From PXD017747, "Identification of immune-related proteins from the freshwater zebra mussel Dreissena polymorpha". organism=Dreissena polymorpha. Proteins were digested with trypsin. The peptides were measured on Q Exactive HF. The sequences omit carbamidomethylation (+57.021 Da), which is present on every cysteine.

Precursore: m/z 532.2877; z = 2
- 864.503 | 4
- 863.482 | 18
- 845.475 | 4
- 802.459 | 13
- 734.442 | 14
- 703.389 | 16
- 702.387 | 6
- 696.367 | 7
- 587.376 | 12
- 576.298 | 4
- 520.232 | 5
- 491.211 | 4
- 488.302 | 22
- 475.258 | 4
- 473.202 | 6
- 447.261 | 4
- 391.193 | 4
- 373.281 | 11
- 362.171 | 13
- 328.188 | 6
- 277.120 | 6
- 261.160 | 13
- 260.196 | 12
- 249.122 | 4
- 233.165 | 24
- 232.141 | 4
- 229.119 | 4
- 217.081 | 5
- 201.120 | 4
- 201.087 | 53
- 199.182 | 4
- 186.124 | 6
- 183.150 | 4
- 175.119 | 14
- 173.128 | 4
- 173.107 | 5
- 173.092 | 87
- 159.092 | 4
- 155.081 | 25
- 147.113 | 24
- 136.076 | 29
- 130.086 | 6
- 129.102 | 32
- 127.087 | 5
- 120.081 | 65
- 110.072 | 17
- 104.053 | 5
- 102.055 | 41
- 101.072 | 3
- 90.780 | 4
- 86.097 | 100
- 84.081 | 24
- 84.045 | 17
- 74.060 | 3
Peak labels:
- 84.05: E-H2O immonium
- 84.08: K-NH3 immonium
- 86.10: L/I immonium
- 102.06: E immonium
- 120.08: F immonium
- 129.10: y1-H2O
- 130.09: y1-NH3
- 147.11: y1
- 173.09: a2
- 201.09: b2
- 229.12: internal-DL
- 249.12: internal-EF-CO
- 260.20: y2
- 277.12: internal-EF
- 328.19: internal-VDL
- 362.17: internal-FVD
- 373.28: y3
- 475.26: internal-FVDL
- 488.30: y4
- 491.21: internal-EFVD
- 587.38: y5
- 734.44: y6
- 845.48: y7-H2O
- 863.48: y7
Rank 1: AEEFVDLIK
Conf.: 99%
Modified residues: none
Elemental formula: C49H78N10O16
Error: +1.1 ppm
Explained intensity: 70%
Cleavages seen: 7 of 8
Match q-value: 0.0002
Observed mass: 1062.561 Da
Order taken from the database: A1-E2